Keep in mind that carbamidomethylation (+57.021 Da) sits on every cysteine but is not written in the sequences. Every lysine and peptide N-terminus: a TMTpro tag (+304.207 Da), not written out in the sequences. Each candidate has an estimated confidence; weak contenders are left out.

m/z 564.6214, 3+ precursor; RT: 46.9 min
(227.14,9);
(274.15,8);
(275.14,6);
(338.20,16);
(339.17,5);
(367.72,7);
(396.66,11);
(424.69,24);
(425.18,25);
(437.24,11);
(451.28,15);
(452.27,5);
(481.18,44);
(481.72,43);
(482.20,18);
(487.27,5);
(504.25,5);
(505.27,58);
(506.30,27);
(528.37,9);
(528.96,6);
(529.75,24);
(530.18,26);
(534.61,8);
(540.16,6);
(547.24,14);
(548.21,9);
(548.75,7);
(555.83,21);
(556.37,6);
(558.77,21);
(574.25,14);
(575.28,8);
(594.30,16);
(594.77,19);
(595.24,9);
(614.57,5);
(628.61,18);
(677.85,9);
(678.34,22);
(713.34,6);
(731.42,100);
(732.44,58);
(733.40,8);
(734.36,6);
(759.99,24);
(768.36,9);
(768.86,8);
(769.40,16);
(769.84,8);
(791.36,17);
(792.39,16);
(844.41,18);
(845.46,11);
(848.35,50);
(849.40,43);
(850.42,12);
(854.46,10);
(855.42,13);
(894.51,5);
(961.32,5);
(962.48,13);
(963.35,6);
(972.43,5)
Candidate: AEPEIGGCHVYR
Confidence in the match: 99%
Not ruled out: none close
Modifications: only the fixed ones
Precursor mass error: +0.1 ppm
Matched intensity: 53%
Bonds covered: 8 of 11
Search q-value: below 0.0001
From protein: Gluconolactonase (KY5_7883c, A0A291QMF2)
Protein positions: 155-166
Species: Streptomyces formicae
Measured neutral mass: 1690.842 Da
Assignments:
- y2, 338.20
- y3, 437.24
- y4, 574.25
- y5(2+), 367.72
- y6, 791.36
- y7, 848.35
- y7(2+), 425.18
- y8, 961.32
- y8(2+), 481.18
- y10(2+), 594.77
- b2, 505.27
- b4, 731.42
- b5, 844.41
- b6(2+), 451.28
- b9(2+), 628.61
- b10(2+), 677.85
- y4-H2O, 556.37
- b2-H2O, 487.27
- b4-H2O, 713.34
- y6(2+) or y10(3+), 396.66
- prec-H2O(3+), 558.77
- b2 iso1, 506.30
- b4 iso1, 732.44
- b5 iso1, 845.46

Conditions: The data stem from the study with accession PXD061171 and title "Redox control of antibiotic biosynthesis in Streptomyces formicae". The material is from Streptomyces formicae. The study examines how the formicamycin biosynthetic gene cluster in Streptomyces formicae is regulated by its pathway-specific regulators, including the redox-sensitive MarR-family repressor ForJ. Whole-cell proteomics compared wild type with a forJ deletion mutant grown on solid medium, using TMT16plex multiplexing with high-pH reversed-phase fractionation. Conditions of this sample: material: whole-cell biomass; medium: SFM agar; time: 5 days growth. Enzymatic digestion was performed using trypsin. Note that the data were acquired on Orbitrap Eclipse with CID fragmentation. Low-resolution MS/MS; allow 0.5 m/z on fragment masses.